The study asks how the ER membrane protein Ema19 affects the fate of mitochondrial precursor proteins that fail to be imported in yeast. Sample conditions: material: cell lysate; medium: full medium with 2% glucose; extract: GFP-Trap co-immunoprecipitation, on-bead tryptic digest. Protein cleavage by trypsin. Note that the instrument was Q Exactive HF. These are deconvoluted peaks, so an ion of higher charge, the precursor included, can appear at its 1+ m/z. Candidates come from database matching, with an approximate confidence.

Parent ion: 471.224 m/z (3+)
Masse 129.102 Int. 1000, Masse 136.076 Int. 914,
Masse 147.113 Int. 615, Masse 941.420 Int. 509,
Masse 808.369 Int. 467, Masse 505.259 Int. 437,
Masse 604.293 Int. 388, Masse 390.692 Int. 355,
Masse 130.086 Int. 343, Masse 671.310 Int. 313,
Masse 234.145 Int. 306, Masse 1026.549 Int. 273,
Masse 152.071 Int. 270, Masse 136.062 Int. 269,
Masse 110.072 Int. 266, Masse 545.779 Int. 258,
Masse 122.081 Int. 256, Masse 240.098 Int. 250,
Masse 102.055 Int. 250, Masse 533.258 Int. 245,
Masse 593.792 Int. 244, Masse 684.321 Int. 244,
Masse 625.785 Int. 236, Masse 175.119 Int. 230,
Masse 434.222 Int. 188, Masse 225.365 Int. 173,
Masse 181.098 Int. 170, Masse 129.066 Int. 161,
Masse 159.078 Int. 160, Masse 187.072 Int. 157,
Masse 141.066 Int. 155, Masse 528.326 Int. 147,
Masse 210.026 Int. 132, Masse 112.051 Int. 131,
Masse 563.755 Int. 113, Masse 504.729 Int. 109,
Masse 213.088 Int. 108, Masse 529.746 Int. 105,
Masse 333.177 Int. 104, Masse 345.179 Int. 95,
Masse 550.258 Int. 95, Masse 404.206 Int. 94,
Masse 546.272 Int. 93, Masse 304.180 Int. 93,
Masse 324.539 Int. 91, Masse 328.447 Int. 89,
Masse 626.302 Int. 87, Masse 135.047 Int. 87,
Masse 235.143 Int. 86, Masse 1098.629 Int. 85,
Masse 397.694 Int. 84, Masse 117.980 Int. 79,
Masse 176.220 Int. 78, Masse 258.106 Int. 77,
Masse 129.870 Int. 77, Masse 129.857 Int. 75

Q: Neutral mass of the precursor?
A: In daltons, 1410.650, from (m/z − 1.00728) × 3.

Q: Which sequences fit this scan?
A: ADVDRNHAEAGEK (0.99)

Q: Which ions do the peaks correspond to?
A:
- 102.055: E immonium
- 110.072: H immonium
- 129.102: y1-H2O
- 130.086: y1-NH3
- 147.113: y1
- 159.078: a2
- 187.072: b2
- 240.098: int. EAG-H2O
- 258.106: int. EAG
- 333.177: y3
- 504.729: b9++
- 533.258: y5
- 604.293: y6
- 671.310: b6
- 808.369: b7